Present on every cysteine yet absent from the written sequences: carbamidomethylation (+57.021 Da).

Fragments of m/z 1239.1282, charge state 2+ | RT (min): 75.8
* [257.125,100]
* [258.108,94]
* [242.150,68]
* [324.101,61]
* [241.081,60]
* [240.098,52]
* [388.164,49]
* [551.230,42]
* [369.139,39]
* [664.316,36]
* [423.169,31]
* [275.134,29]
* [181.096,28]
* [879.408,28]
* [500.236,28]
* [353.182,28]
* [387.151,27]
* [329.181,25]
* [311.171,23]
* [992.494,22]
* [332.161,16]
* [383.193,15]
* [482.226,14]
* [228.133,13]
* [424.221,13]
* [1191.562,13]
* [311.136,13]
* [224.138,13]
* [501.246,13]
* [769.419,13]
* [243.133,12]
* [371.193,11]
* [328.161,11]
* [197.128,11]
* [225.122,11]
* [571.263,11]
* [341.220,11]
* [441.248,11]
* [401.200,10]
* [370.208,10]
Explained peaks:
275.134: y2
324.101: b2
423.169: b3
551.230: b4
664.316: b5
879.408: b7
992.494: b8
1191.562: b10
257.125: y2-H2O
258.108: y2-NH3
370.208: y3-H2O
371.193: y3-NH3
311.171: internal-QLS-H2O
328.161: internal-QAQ
329.181: internal-QLS
341.220: internal-VQL
369.139: internal-EEQ-H2O
387.151: internal-EEQ
388.164: internal-CVQ
441.248: internal-QIQA
500.236: internal-LEEQ
501.246: internal-CVQL
First choice: YCVQLSQIQAQISALEEQLQQ
Conf.: 85%
Mods: only the fixed ones
Chemical formula: C106H173N29O37S
Intensity explained: 64%
Cleavages seen: 8 of 20
Specificity: one end was not made by the enzyme
Stretches of unproven order: Y1-C2, S6-Q7, Q9-A10, Q11-L19

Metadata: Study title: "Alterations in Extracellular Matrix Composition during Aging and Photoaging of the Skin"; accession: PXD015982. The sample was prepared from Homo sapiens. The sample: material: skin, forearm (sun-exposed). Protein digestion was performed with trypsin. Spectra were acquired on LTQ Orbitrap Velos.